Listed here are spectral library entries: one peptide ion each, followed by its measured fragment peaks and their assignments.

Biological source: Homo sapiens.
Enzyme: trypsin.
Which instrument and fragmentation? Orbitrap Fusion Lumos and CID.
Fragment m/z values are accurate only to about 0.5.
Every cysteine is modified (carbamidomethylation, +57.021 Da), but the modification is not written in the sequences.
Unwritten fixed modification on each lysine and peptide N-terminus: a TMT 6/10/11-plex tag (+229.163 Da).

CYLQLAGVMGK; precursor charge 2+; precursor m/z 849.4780
(376.34,20.7) y1,
(390.20,33.6) b1,
(433.35,41.6) y2,
(553.26,33.5) b2,
(554.37,23.3),
(564.32,77.8) y3,
(565.37,36.6) y3 M+1,
(624.67,27.7),
(638.38,18.5) a3,
(639.35,20.9),
(643.42,23.3),
(663.47,25.6) y4,
(666.42,44.2) b3,
(667.46,43.8),
(720.51,86.2) y5,
(721.48,69.2),
(744.50,41.6),
(758.46,17.6),
(766.53,21.9) a4,
(767.46,47.1),
(791.46,100.0) y6,
(792.51,75.3),
(794.49,91.1) b4,
(795.55,74.8),
(804.48,23.7),
(828.58,46.0),
(832.14,33.2),
(834.04,28.0),
(841.28,91.4),
(904.67,49.5) y7,
(905.64,58.6),
(907.53,47.6) b5,
(908.61,65.4),
(948.52,23.9),
(949.57,17.6),
(955.64,39.1),
(964.52,20.8),
(978.60,75.9) b6,
(979.58,78.7),
(1015.63,24.0) y8-17,
(1032.69,27.1) y8,
(1033.72,46.6),
(1035.62,35.9) b7,
(1036.67,29.9) b7 M+1,
(1042.66,36.4),
(1056.68,17.9),
(1060.70,20.7),
(1061.68,18.8),
(1062.67,34.3),
(1134.76,31.7) b8,
(1135.71,80.0),
(1145.72,18.5) y9,
(1146.71,37.6),
(1248.79,26.6) b9-17,
(1266.70,36.6),
(1290.78,43.7),
(1309.79,53.2),
(1312.83,17.8),
(1469.93,33.6),
(1540.89,74.0),
(1541.92,65.7),
(1542.84,19.7),
(1543.96,41.9),
(1544.90,47.9)
Conf.: 99%

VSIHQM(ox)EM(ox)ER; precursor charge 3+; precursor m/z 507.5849
(209.06,2.3),
(333.79,3.2) b4^2,
(342.22,1.1),
(376.30,8.4),
(387.28,2.6),
(396.34,1.0),
(397.70,4.3) b5^2,
(419.31,6.2),
(428.29,1.9),
(441.20,1.3),
(451.45,1.5),
(455.55,1.1),
(457.95,1.4),
(458.98,1.5),
(464.98,6.5),
(471.56,3.7) b6^2,
(476.03,4.5),
(477.39,1.4),
(480.52,7.4),
(486.36,100.0),
(487.40,2.9),
(489.44,1.1),
(490.30,4.0),
(491.44,1.1),
(493.17,2.2),
(495.98,1.3),
(496.82,2.2) y7^2,
(499.08,17.0),
(501.80,10.3) precursor-18^3,
(529.32,4.2) b3,
(535.95,1.6),
(539.38,3.4),
(580.33,1.9),
(611.24,1.5),
(639.30,6.4),
(663.29,1.3),
(665.15,1.0),
(666.46,6.8) b4,
(673.86,3.4) b9^2,
(682.13,3.6),
(683.10,1.9),
(684.09,2.1),
(727.32,2.4) y5,
(788.41,1.8),
(789.46,1.5),
(791.41,1.1),
(806.36,1.2),
(855.48,2.0) y6
Conf.: 99%

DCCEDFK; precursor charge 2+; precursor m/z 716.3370
(230.18,6.2),
(273.27,1.8),
(345.26,8.8) b1,
(376.36,8.5) y1,
(477.30,2.0),
(505.25,4.0) b2,
(522.79,3.9),
(523.46,91.4) y2,
(524.44,2.2) y2 M+1,
(620.44,1.8),
(621.39,1.3),
(628.30,1.1),
(637.52,4.6),
(638.47,12.9) y3,
(639.36,2.1) y3 M+1,
(644.32,2.0),
(662.01,1.2),
(665.36,2.8) b3,
(667.18,1.2),
(670.87,10.7),
(683.64,1.2),
(684.61,1.7),
(686.59,1.4),
(688.85,1.3),
(693.48,1.7),
(695.08,2.1),
(698.43,5.3),
(699.51,1.7),
(700.56,1.2),
(702.29,1.3),
(704.47,1.7),
(707.63,19.6) precursor-18^2,
(710.54,2.4),
(766.45,2.8) a4,
(767.47,3.9) y4,
(794.42,9.4) b4,
(811.58,3.2),
(812.46,4.1),
(837.42,1.7),
(908.34,2.1),
(909.43,100.0) b5,
(910.45,5.7),
(927.51,4.7) y5,
(963.56,1.6),
(971.84,2.8),
(972.47,15.4),
(973.24,1.7),
(1028.51,1.6),
(1055.53,1.5),
(1056.50,8.4) b6,
(1070.52,2.2) y6-17,
(1074.48,4.9),
(1087.56,15.8) y6,
(1184.65,1.3),
(1202.61,9.7),
(1256.57,3.4),
(1257.54,1.5),
(1259.66,2.9),
(1273.65,18.0),
(1274.60,22.8),
(1275.58,10.6),
(1276.63,14.6),
(1277.62,18.9),
(1278.53,1.2)
Conf.: 99%

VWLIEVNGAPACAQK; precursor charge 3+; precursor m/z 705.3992
(376.28,26.5) y1,
(395.14,8.6),
(451.16,10.0),
(452.47,100.0) y6^2,
(453.26,8.2),
(456.24,6.2),
(485.56,7.0),
(487.65,7.0),
(489.54,5.8),
(504.41,14.0) y2,
(505.46,7.6),
(516.62,5.8),
(562.07,7.9) b8-18^2,
(563.35,8.9),
(568.43,6.9),
(569.49,8.7),
(570.82,34.3) b8^2,
(571.43,51.5),
(573.53,5.9) y9^2,
(575.41,9.7) y3,
(576.40,13.6),
(597.74,25.5),
(598.54,6.1),
(606.76,67.0) b9^2,
(639.06,6.9),
(640.21,6.1),
(646.20,5.9),
(656.40,7.4),
(671.33,8.7),
(681.94,9.9),
(684.95,6.8),
(687.92,35.4),
(689.22,9.4),
(690.93,8.9),
(693.97,23.4),
(694.82,10.0),
(696.95,22.8),
(713.80,5.9),
(735.46,11.4) y4,
(742.54,6.5),
(752.39,6.5),
(761.03,5.8),
(770.24,9.9),
(804.74,13.0),
(805.77,7.9),
(806.52,7.9),
(814.07,9.4),
(823.56,5.6),
(833.10,6.4),
(842.56,9.8),
(843.53,10.0),
(861.49,7.1),
(870.65,15.9) b5,
(871.59,7.2) b5 M+1,
(903.61,62.3) y6,
(904.58,49.1),
(905.63,6.3),
(943.24,6.8),
(959.29,9.0),
(960.31,17.1),
(970.74,7.1),
(1194.83,7.0),
(1211.80,23.2) b9,
(1212.77,35.8)
Conf.: 99%